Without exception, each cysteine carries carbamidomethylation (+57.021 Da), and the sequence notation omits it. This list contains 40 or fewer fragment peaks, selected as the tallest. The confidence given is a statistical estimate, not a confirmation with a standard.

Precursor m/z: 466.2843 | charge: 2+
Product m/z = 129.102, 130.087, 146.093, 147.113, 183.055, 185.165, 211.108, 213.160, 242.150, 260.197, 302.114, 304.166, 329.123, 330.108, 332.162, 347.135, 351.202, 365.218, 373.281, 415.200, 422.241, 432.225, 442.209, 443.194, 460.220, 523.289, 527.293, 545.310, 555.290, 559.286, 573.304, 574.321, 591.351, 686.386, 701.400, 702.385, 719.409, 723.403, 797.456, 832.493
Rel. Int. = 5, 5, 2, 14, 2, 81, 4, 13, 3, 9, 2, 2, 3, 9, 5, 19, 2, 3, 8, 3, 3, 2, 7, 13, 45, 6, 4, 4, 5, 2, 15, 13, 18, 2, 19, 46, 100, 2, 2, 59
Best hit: VIQW[Dioxidation]LIK
Match confidence: 0.90
Mods: dioxidation on W4 | Monoisotopic mass: 930.5539 Da | Bonds covered: 6 of 6 | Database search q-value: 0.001 | Species: Trichoplusia ni | Residues whose order the peaks leave open: none
Fragment matches: 147.113 (y1+) | 260.197 (y2+) | 373.281 (y3+) | 591.351 (y4+) | 719.409 (y5+) | 832.493 (y6+) | 213.160 (b2+) | 559.286 (b4+) | 129.102 (y1-H2O+) | 130.087 (y1-NH3+) | 574.321 (y4-NH3+) | 702.385 (y5-NH3+) | 185.165 (a2+) | 242.150 (IQ internal) | 304.166 (W[Dioxidation]L-CO internal) | 332.162 (W[Dioxidation]L internal) | 347.135 (QW[Dioxidation] internal) | 460.220 (IQW[Dioxidation] internal) | 573.304 (IQW[Dioxidation]L internal)

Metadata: Organisms in this study: Spodoptera frugiperda and Trichoplusia ni. Experimental condition: strain: High Five; material: cells; extract: tryptic peptides, high pH reversed-phase prefractionated; method: MaxQuant Andromeda peak list, HCD FTMS. Digest: trypsin. Charge deconvolution was applied to those fragments whose charge was readable.